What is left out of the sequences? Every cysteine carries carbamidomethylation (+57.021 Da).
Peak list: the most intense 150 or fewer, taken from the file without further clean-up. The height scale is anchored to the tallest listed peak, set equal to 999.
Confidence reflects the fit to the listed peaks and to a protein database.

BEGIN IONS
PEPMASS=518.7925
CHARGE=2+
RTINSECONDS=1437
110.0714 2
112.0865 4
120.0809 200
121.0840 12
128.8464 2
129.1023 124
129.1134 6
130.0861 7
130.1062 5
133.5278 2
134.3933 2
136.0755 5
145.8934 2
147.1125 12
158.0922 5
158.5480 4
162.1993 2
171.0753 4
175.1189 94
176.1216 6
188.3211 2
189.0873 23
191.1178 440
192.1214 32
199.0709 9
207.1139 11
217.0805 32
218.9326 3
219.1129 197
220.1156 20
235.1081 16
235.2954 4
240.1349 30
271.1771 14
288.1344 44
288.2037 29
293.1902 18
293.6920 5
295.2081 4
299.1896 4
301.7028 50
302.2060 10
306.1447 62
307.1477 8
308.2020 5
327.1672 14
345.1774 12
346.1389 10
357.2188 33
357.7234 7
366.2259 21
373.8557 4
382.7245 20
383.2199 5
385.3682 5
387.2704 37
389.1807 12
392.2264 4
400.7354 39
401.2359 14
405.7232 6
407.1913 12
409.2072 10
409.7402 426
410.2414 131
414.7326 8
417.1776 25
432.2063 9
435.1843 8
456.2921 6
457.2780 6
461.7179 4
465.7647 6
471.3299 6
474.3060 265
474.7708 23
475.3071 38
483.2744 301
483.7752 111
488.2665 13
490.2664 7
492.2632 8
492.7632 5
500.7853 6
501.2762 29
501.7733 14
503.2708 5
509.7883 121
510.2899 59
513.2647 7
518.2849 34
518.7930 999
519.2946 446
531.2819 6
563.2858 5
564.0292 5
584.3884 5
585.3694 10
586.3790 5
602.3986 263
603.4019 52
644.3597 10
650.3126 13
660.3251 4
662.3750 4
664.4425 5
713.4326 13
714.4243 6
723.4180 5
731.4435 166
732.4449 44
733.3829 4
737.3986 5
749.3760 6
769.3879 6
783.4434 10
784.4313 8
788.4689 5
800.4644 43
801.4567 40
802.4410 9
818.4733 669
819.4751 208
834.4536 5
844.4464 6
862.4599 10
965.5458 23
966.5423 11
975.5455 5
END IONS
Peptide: AFSEKSVLR (confidence 0.99)
Monoisotopic mass: 1035.5713 Da; Precursor error: -0.8 ppm; Backbone bonds with an ion: 8 of 8; Precursor neutral mass: 1035.570 Da; Order not shown by the fragments: none
Assigned peaks:
112.0865 immonium R-17
120.0809 immonium F
121.0840 immonium F 13C
129.1134 immonium R
158.0922 y1-17
175.1189 y1
176.1216 y1 13C
189.0873 internal SE-28
191.1178 a2
192.1214 a2 13C
199.0709 internal SE-18
207.1139 internal FS-28
217.0805 internal SE
219.1129 b2
220.1156 b2 13C
235.1081 internal FS
271.1771 y2-17
288.1344 b3-18
288.2037 y2
293.1902 y5-17^2
293.6920 y5-17^2 13C
301.7028 y5^2
302.2060 y5^2 13C
306.1447 b3
307.1477 b3 13C
327.1672 internal SEK-18
345.1774 internal SEK
357.2188 y6-18^2
357.7234 y6-18^2 13C
366.2259 y6^2
387.2704 y3
400.7354 y7-18^2
401.2359 y7-18^2 13C
407.1913 a4
409.7402 y7^2
410.2414 y7^2 13C
417.1776 b4-18
432.2063 internal SEKS
435.1843 b4
456.2921 y4-18
457.2780 y4-17
474.3060 y4
475.3071 y4 13C
483.2744 y8^2
483.7752 y8^2 13C
509.7883 p-18^2
510.2899 p-18^2 13C
518.7930 p^2
519.2946 p^2 13C
563.2858 b5
584.3884 y5-18
585.3694 y5-17
602.3986 y5
603.4019 y5 13C
650.3126 b6
713.4326 y6-18
714.4243 y6-17
731.4435 y6
732.4449 y6 13C
749.3760 b7
800.4644 y7-18
801.4567 y7-17
818.4733 y7
819.4751 y7 13C
844.4464 b8-18
862.4599 b8
965.5458 y8
966.5423 y8 13C

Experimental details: Sample details: run type: standard. Fragment ions were generated by HCD. These are synthetic peptides, not a digest.